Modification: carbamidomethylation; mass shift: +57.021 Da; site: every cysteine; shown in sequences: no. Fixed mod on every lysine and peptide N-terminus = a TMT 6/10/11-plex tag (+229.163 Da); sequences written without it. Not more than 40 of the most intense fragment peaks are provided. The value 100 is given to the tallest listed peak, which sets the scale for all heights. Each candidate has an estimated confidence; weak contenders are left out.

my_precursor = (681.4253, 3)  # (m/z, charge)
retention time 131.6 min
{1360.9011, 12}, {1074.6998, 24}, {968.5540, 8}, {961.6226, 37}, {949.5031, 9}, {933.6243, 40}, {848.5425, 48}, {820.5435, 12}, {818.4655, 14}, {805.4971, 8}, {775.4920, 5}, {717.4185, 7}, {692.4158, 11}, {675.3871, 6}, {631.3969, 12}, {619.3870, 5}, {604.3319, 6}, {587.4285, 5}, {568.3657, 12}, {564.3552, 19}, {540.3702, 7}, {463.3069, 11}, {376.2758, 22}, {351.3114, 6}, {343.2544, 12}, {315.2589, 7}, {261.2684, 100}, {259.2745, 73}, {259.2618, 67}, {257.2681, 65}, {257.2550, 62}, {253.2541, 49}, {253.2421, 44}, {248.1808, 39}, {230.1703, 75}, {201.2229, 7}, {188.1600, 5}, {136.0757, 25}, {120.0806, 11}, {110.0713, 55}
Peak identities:
m/z 376.2758: y1 +K
m/z 463.3069: y2 +S
m/z 564.3552: y3 +T
m/z 692.4158: y4 +Q
m/z 805.4971: y5 +L
m/z 968.5540: y6 +Y
m/z 587.4285: b1 +K
m/z 848.5425: b3 +FN
m/z 961.6226: b4 +L
m/z 1074.6998: b5 +L
m/z 619.3870: b6(2+) +Y
m/z 675.3871: y4-17
m/z 820.5435: a3
m/z 933.6243: a4
m/z 120.0806: imm. F
m/z 136.0757: imm. Y
m/z 230.1703: whole tag
Best match: KFNLLYLQTSK
Posterior probability: 0.99
Could also be: none
Mods: only the fixed ones | Formula: C88[13C]12H163N18[15N]3O23 | Precursor error: -0.2 ppm | Explained intensity: 35% | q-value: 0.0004 | Source protein: Uncharacterized protein (MGAL_10B062702, A0A8B6HUD4) | Location: 189-199 | Organism: Mytilus galloprovincialis | Measured neutral mass: 2041.254 Da | Order taken from the database: F2-N3

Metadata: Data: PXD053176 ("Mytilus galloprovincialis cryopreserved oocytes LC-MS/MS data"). The sample was taken from Mytilus galloprovincialis. Recorded for this sample: material: oocytes; multiplexed conditions: seawater control, DMSO 1.5 M, ethylene glycol 1.5 M, each cryoprotectant with flash freezing or monitored slow freezing; fraction: 8. Peptides were produced with trypsin as the protease. MS/MS acquired on LTQ Orbitrap Elite.